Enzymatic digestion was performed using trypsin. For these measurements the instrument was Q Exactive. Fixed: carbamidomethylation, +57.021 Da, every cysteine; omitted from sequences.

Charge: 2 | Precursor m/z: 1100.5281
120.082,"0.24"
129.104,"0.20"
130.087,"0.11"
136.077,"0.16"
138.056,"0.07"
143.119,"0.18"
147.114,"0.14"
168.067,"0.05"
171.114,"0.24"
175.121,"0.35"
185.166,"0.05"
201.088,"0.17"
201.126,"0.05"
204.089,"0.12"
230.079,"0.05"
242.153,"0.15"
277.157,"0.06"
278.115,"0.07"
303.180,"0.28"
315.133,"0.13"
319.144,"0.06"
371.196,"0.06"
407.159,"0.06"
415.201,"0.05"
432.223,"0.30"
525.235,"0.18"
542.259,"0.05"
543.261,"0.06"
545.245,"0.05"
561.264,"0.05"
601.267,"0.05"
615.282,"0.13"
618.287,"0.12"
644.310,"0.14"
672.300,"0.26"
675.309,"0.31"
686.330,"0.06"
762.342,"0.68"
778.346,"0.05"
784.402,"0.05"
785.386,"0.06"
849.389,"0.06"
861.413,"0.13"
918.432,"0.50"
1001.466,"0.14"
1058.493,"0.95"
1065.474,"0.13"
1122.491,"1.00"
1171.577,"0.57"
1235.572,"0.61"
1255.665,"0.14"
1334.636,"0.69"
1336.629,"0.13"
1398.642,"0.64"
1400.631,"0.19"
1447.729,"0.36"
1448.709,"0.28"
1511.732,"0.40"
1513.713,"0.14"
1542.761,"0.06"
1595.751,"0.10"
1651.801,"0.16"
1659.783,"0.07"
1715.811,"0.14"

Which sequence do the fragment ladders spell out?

For the precursor at m/z 1100.5281 in charge state 2+, the neutral mass is 2199.042 Da.

y ladder as read from the C-terminus, with water plus a proton (19.018) as the base:
y1 175.121: +156.103 = R
y? 303.180: +128.059 = maybe Q, or A + G; order not shown
y? 432.223: +129.043 = E
y? 561.264: +129.041 = E
y? 618.287: +57.023 = G
y? 675.309: +57.022 = G
y? 762.342: +87.033 = S
y? 861.413: +99.071 = V
y? 918.432: +57.019 = G
y? 1065.474: +147.042 = M(+15.99)
y? 1122.491: +57.017 = G
y? 1235.572: +113.081 = L/I
y? 1398.642: +163.070 = Y
y? 1511.732: +113.090 = L/I
y? 1715.811: +204.079 = maybe F + G; order not shown
Interval from the last y ion to the full peptide (MH+): 484.24 = a gap (residues unknown)

b ions, from the N-terminus, starting at a proton (1.007):
b2 171.114: +170.107 = maybe A + V, or G + L/I; order not shown
b3 242.153: +71.039 = A
b4 371.196: +129.043 = E
b6 542.259: +171.063 = maybe G + N; order not shown

From b 371.196, y 1715.811 and the neutral mass: 114.05 = N
From b 542.259, y 1715.811 and the neutral mass: 57.01 = G
From b 542.259, y 1511.732 and the neutral mass: 147.07 = F

These steps get as far as <170.107>AENGFLYLGM(ox)GVSGGEE<128.059>R, leaving the gaps open. Read L as L or I.

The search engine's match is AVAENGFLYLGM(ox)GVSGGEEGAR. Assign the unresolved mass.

AV accounts for the 170.107 gap (calc. 170.106).
GA accounts for the 128.059 gap (calc. 128.059).
Calculated mass 2199.027 Da; observed 2199.042 Da.

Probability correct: 0.99
Ions assigned: 1122.49 (y(12)), 1058.49 (y(12)-CH4SO), 1334.64 (y(14)-CH4SO), 762.34 (y(8)), 1398.64 (y(14)), 1235.57 (y(13)), 1171.58 (y(13)-CH4SO), 918.43 (y(10)), 1511.73 (y(15)), 1447.73 (y(15)-CH4SO), 175.12 (y(1)), 675.31 (y(7)), 432.22 (y(4)), 303.18 (y(3)), 672.30 (b(7)-NH3), 120.08 (immonium F), 171.11 (b(2)), 525.24 (b(6)-NH3), 143.12 (a(2)), 201.09 (int(AE)), 136.08 (immonium Y), 242.15 (b(3)), 1715.81 (y(17)), 1001.47 (y(11)-CH4SO), 1065.47 (y(11)), 315.13 (int(AEN)), 861.41 (y(9)), 618.29 (y(6)), 371.20 (b(4)), 277.16 (int(LY)), 319.14 (int(NGF)), 785.39 (b(8)-NH3), 543.26 (y(5)-H2O), 415.20 (y(4)-NH3), 542.26 (b(6)), 784.40 (b(8)-H2O), 601.27 (y(6)-NH3), 561.26 (y(5))